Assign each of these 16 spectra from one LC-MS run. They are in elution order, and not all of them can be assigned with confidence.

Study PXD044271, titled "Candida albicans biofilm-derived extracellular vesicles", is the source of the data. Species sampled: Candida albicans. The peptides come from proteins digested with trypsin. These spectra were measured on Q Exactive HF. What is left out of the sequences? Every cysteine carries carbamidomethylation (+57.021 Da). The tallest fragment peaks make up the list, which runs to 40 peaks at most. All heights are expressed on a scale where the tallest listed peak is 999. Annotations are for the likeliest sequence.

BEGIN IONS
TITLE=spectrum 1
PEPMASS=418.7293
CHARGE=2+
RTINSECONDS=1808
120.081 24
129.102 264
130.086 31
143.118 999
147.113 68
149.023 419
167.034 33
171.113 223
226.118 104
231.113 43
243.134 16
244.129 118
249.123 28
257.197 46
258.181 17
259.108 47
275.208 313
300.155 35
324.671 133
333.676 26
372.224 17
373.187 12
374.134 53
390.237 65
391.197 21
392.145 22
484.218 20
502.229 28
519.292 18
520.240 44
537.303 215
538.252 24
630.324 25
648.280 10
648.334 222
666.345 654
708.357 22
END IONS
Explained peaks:
ion	m/z
imm(F)	120.08
y1-H2O	129.10
y1-NH3	130.09
a2	143.12
y1	147.11
b2	171.11
internal-IE	243.13
internal-DK	244.13
y2-H2O	257.20
y2-NH3	258.18
y2	275.21
b3	300.16
y5-H2O^2	324.67
y5^2	333.68
y3-H2O	372.22
internal-EFD-H2O	374.13
y3	390.24
internal-FDK	391.20
internal-EFD	392.15
y4-H2O	519.29
internal-EFDK	520.24
y4	537.30
y5-H2O	648.33
y5	666.35
Suggested sequence: GIEFDKK - 0.99

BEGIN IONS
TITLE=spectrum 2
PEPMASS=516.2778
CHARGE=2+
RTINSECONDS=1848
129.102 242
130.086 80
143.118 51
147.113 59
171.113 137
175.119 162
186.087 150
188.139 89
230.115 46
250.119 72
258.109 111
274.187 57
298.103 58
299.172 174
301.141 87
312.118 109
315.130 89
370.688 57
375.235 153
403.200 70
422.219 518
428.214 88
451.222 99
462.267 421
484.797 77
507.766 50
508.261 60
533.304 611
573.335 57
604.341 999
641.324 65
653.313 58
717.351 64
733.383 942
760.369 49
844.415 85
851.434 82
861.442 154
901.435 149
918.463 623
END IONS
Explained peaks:
ion	m/z
a2	143.12
b2	171.11
y1	175.12
internal-GQ	186.09
internal-AAS	230.12
internal-QE	258.11
y2	274.19
b3	299.17
internal-GQE	315.13
y3	375.24
y8-H2O^2	422.22
b4	428.21
y9-NH3^2	451.22
y4	462.27
precursor-NH3^2	507.77
y5	533.30
y6	604.34
y7	733.38
y8-NH3	844.42
y8	861.44
y9-NH3	901.44
y9	918.46
Suggested sequence: LGQEAASTVR - 0.99

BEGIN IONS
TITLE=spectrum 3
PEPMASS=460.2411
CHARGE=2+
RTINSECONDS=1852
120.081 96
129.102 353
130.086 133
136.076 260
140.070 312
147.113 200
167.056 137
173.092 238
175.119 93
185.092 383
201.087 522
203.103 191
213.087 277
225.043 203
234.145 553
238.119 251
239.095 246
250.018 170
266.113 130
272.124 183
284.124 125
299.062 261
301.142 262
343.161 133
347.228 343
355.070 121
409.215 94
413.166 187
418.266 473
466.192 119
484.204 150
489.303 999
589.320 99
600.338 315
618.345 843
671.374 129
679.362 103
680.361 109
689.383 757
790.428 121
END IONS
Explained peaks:
ion	m/z
y1-H2O	129.10
y1-NH3	130.09
y1	147.11
internal-TA	173.09
internal-AE	201.09
a2	203.10
b2-H2O	213.09
y2	234.15
internal-AEA	272.12
b3-H2O	284.12
internal-AEAA	343.16
y3	347.23
b4-H2O	413.17
y4	418.27
b5-H2O	484.20
y5	489.30
y6-H2O	600.34
y6	618.35
y7-H2O	671.37
y7	689.38
y8	790.43
Suggested sequence: ETAEAALSK - 0.99

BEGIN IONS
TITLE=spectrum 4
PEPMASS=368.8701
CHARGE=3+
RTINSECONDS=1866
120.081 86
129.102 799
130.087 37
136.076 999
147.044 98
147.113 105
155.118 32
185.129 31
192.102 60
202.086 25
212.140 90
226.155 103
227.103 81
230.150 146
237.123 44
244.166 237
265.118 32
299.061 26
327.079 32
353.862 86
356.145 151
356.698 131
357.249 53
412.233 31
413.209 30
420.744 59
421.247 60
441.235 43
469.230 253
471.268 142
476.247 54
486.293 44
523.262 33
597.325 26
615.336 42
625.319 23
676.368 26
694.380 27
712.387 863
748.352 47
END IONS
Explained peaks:
ion	m/z
y1-H2O	129.10
y1-NH3	130.09
imm(Y)	136.08
y1	147.11
internal-TK-H2O	212.14
y2-H2O	226.16
internal-PE	227.10
internal-TK	230.15
a2	237.12
y2	244.17
b2	265.12
internal-PEE	356.15
y6^2	356.70
y3	357.25
y7-NH3^2	412.23
y7^2	420.74
y7^2 13C	421.25
internal-PEEL	469.23
y8^2	471.27
y4	486.29
y5-H2O	597.33
y5	615.34
y6-H2O	694.38
y6	712.39
b6	748.35
Suggested sequence: YTKPEELPK - 0.99

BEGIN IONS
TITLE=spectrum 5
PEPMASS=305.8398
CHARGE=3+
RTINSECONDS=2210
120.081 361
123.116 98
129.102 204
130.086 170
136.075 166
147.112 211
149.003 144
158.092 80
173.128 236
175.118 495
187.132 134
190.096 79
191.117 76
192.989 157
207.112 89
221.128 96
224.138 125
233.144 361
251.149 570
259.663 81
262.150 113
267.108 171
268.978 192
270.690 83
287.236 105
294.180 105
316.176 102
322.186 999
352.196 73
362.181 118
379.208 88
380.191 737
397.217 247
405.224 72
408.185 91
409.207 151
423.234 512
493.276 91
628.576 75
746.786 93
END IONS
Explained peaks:
ion	m/z
imm(F)	120.08
y1-NH3	158.09
y1	175.12
b2	251.15
internal-HE	267.11
y2	322.19
a3	352.20
b3-H2O	362.18
b3	380.19
y3-H2O	405.22
y3	423.23
b4	493.28
Suggested sequence: LHEITFR - 0.95

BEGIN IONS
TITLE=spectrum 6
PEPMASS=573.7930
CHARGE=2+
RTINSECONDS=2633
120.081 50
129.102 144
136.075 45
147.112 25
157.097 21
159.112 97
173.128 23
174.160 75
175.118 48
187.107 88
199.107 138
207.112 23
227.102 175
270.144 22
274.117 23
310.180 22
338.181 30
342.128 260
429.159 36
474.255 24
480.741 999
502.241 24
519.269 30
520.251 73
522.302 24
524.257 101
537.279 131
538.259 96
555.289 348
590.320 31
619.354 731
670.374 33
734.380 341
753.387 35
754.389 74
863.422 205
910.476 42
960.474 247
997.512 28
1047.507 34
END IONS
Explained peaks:
ion	m/z
imm(Y)	136.08
a2	159.11
y1	175.12
b2	187.11
internal-PE-CO	199.11
internal-PE	227.10
y5^2	310.18
y2	338.18
internal-PED	342.13
internal-SPED	429.16
y8^2	480.74
y4	522.30
y9^2	524.26
y5	619.35
y6	734.38
y7	863.42
y8	960.47
y9	1047.51
Suggested sequence: VSPEDPALYR - 0.99

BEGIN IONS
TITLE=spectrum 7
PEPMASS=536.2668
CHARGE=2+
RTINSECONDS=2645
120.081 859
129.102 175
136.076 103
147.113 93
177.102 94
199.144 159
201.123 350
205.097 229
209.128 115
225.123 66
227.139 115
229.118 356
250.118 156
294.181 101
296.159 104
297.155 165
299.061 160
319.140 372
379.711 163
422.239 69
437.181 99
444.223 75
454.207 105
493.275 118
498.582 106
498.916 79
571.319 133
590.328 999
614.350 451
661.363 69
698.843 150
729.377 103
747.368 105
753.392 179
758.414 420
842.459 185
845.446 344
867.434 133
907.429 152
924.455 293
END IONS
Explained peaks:
ion	m/z
imm(F)	120.08
y1-H2O	129.10
imm(Y)	136.08
y1	147.11
a2	177.10
b2	205.10
y2	294.18
internal-PAQ	297.16
b3	319.14
y3	422.24
internal-PAQF	444.22
y4	493.28
y5	590.33
y6	753.39
y7	867.43
y8-NH3	907.43
y8	924.46
Suggested sequence: FGNYPAQFK - 0.99

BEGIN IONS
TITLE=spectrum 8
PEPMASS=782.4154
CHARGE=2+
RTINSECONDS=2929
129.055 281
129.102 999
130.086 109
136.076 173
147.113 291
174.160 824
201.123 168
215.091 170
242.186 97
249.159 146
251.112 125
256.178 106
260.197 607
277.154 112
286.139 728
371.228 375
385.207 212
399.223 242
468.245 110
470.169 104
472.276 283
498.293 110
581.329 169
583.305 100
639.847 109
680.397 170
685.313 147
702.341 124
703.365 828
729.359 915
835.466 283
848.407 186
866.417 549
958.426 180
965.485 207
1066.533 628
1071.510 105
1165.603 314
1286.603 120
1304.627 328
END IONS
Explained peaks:
ion	m/z
y1-H2O	129.10
y1-NH3	130.09
y1	147.11
internal-VT	201.12
y2-H2O	242.19
y2	260.20
b3	286.14
a4	371.23
internal-GDIV	385.21
b4	399.22
internal-PCPD	470.17
y4	472.28
b5	498.29
b6-H2O	581.33
y10^2	583.31
y11^2	639.85
b7-H2O	680.40
y6	729.36
b8	835.47
y7-H2O	848.41
y7	866.42
y8	965.49
y9	1066.53
y10	1165.60
b12	1304.63
Suggested sequence: LGDIVTVHPCPDIK - 0.99

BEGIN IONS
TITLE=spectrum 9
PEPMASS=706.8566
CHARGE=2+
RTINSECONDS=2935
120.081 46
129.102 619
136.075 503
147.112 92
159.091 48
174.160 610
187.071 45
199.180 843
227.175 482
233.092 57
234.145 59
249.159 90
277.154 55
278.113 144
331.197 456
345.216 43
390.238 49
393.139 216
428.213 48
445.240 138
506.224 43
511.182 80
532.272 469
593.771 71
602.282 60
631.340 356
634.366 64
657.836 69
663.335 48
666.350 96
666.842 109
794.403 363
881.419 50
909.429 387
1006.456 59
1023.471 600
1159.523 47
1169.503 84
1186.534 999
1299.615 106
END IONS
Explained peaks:
ion	m/z
y1-H2O	129.10
imm(Y)	136.08
y1	147.11
a2	199.18
b2	227.18
y2	234.15
internal-LY-CO	249.16
internal-LY	277.15
internal-YN	278.11
y3	331.20
b3	390.24
internal-YND	393.14
y4-NH3	428.21
y4	445.24
internal-LYND	506.22
y5	532.27
y10^2	593.77
b5-NH3	602.28
y6	631.34
y7	794.40
y8	909.43
y9	1023.47
y10-NH3	1169.50
y10	1186.53
y11	1299.62
Suggested sequence: LLYNDYVSNPSK - 0.99

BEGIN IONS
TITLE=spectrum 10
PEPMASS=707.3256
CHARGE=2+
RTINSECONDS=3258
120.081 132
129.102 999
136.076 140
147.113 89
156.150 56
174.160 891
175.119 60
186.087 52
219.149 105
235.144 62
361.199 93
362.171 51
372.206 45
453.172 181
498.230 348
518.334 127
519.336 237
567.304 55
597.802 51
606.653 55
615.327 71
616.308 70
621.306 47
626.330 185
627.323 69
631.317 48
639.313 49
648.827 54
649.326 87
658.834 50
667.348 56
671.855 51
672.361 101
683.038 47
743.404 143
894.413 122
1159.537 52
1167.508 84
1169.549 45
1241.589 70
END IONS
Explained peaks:
ion	m/z
imm(F)	120.08
imm(Y)	136.08
y1	175.12
a2	219.15
y2	361.20
b3	362.17
y7	894.41
y10	1167.51
Suggested sequence: FVDASPTGYDWR - 0.90

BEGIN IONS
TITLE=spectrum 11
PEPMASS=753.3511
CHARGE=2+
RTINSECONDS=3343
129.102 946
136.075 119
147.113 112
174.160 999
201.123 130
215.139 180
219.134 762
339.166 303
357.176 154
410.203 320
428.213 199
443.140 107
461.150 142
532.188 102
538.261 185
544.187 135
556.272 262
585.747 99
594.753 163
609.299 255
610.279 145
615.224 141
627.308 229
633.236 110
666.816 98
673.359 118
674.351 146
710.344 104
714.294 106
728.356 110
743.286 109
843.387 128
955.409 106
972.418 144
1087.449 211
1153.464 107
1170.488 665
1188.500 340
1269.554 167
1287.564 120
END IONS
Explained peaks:
ion	m/z
y2-H2O	201.12
a2	215.14
y2	219.13
b3-H2O	339.17
b3	357.18
b4-H2O	410.20
b4	428.21
internal-TDED	461.15
b5-H2O	538.26
b5	556.27
b6-H2O	609.30
b6-NH3	610.28
b6	627.31
b7-H2O	710.34
b7	728.36
b8	843.39
b9	972.42
b10	1087.45
b11-H2O	1170.49
b11	1188.50
b12-H2O	1269.55
b12	1287.56
Suggested sequence: ELNAQATDEDTVIS - 0.99

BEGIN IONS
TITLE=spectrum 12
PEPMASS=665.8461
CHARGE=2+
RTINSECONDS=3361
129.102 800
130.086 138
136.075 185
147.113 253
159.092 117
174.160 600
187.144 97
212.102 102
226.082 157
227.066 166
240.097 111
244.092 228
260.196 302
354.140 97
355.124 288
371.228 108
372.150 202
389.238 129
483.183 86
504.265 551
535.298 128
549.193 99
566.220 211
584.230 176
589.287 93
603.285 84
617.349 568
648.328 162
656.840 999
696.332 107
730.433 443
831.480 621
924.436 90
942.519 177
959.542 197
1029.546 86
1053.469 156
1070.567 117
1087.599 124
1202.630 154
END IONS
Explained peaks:
ion	m/z
y1-H2O	129.10
y1-NH3	130.09
y1	147.11
b2-H2O	226.08
b2-NH3	227.07
b2	244.09
y2	260.20
b3-H2O	354.14
b3-NH3	355.12
y3-H2O	371.23
b3	372.15
y3	389.24
b4-NH3	483.18
y4	504.27
y9-H2O^2	535.30
b5-NH3	584.23
y5	617.35
precursor-H2O^2	656.84
b6-H2O	696.33
y6	730.43
y7	831.48
b8-H2O	924.44
y8-NH3	942.52
y8	959.54
y9-NH3	1070.57
y9	1087.60
y10	1202.63
Suggested sequence: QDQQTLIDELK - 0.99

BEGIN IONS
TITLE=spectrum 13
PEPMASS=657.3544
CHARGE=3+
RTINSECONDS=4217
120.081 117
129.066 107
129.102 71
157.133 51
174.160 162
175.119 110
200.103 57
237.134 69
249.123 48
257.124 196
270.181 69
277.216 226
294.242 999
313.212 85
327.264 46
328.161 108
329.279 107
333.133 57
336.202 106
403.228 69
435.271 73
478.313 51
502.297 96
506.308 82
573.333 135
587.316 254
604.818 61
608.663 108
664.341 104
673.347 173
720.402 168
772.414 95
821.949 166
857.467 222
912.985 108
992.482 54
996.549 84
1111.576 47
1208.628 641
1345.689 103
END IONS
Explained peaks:
ion	m/z
imm(F)	120.08
b2	129.07
y1	175.12
internal-AQ	200.10
internal-VH	237.13
b3	257.12
internal-AVV	270.18
b4	328.16
internal-VVH	336.20
y3	403.23
internal-VVVH	435.27
y4	502.30
y5	573.33
y10^2	604.82
y11-H2O^2	664.34
y11^2	673.35
y6	720.40
y13^2	772.41
y14^2	821.95
y15^2	857.47
y16-NH3^2	912.99
y8	996.55
y9	1111.58
y10	1208.63
y11	1345.69
Suggested sequence: GAQAVVVHPDYLFAVLDR - 0.99

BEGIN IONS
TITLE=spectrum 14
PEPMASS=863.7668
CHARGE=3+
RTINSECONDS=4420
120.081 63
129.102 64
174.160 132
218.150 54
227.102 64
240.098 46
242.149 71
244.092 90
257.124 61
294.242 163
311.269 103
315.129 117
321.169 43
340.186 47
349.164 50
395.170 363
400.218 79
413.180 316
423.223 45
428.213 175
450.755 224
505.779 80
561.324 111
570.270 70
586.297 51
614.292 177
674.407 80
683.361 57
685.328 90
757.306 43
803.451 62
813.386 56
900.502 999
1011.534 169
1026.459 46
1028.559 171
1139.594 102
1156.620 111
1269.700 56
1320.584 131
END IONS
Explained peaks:
ion	m/z
imm(F)	120.08
y1-H2O	129.10
y2	218.15
internal-PE	227.10
internal-LQ	242.15
b3	244.09
internal-QQ	257.12
b4	315.13
internal-PEI	340.19
a5	400.22
b5	428.21
y8^2	450.76
y9-H2O^2	505.78
y5	561.32
a6	586.30
b6	614.29
y6	674.41
internal-PEITEI	683.36
b7	685.33
y7	803.45
b8	813.39
y8	900.50
y9-NH3	1011.53
b11-H2O	1026.46
y9	1028.56
y10-NH3	1139.59
y10	1156.62
y11	1269.70
b13	1320.58
Suggested sequence: AGDALWAQSGSFELQQPEITEIAK - 0.99

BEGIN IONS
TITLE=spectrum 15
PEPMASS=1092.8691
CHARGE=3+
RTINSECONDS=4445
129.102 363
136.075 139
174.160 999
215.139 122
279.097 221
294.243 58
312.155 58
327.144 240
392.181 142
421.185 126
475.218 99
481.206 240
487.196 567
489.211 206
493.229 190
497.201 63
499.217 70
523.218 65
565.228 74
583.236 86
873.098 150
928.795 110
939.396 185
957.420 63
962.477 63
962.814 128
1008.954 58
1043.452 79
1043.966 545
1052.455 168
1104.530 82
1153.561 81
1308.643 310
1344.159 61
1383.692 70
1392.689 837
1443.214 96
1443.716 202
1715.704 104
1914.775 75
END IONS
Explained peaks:
ion	m/z
y1-H2O	129.10
imm(Y)	136.08
b2	279.10
b3	392.18
b4-H2O	475.22
b4	493.23
y25^3	962.48
y25^3 13C	962.81
y19^2	1153.56
y22^2	1308.64
y23^2	1344.16
y24^2	1392.69
y25^2	1443.21
y25^2 13C	1443.72
Suggested sequence: YDITPAPNVVELDRYEYGAELQSYLTEK - 0.60

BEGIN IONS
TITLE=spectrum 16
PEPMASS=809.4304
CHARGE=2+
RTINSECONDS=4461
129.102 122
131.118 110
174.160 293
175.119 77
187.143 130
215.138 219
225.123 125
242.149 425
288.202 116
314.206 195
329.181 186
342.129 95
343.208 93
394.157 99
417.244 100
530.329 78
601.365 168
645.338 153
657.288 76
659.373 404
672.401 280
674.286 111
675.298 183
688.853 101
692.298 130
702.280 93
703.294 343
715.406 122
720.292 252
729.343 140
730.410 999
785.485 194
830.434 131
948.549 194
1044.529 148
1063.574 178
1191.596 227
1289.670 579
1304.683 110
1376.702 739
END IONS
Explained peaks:
ion	m/z
y1	175.12
b2-NH3	225.12
b2	242.15
y2	288.20
b3	329.18
internal-PED	342.13
y3	417.24
y4	530.33
y5	601.37
y11^2	645.34
y6	672.40
y12^2	688.85
y7	785.49
y8	948.55
y9	1063.57
y11	1289.67
y12	1376.70
Suggested sequence: IQSPEDYLAAIELR - 0.99
Looks chimeric with: TLVLFDVDGTLTPAR [z=2] - b2 215.14, b3 314.21, y3 343.21, y7 715.41, y8 830.43, y10 1044.53, y11 1191.60, y12 1304.68